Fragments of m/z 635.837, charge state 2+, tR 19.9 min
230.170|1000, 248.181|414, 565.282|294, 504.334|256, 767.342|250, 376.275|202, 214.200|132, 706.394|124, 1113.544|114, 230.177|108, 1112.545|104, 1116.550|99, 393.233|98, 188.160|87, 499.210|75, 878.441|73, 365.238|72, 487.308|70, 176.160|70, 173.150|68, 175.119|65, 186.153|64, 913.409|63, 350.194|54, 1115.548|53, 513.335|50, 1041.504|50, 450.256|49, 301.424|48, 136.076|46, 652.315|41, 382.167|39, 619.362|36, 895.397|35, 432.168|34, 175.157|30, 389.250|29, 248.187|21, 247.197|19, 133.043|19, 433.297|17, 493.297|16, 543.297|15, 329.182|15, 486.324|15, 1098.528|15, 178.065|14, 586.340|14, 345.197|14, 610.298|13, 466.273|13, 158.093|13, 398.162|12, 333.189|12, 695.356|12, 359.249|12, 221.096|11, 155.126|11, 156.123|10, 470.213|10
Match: [TMT6plex]-YGDSDQK[TMT6plex]
Chance of being right: 0.99
Calculated mass: 1269.6607 Da
Species: Mus musculus
Neutral mass: 1269.659 Da
Residues whose order the peaks leave open: none
Peaks accounted for:
| m/z | ion |
|---|---|
| 136.076 | imm(Y) |
| 230.170 | cleaved tag |
| 359.249 | y1-NH3 |
| 365.238 | a1 |
| 376.275 | y1 |
| 393.233 | b1 |
| 450.256 | b2 |
| 486.324 | y2-H2O |
| 487.308 | y2-NH3 |
| 504.334 | y2 |
| 565.282 | b3 |
| 619.362 | y3 |
| 652.315 | b4 |
| 706.394 | y4 |
| 767.342 | b5 |
| 878.441 | y6 |
| 895.397 | b6 |

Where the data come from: The material is from Mus musculus. Sample conditions: run type: fraction series; material: hippocampus; time: 12 months of age; extract: RIPA-insoluble fraction (8 M urea, 2% SDS); tmt mix: wild type and N40K transgenic; fraction: 30. The digestion used trypsin. Fragment spectra were generated by HCD and measured on Q Exactive HF.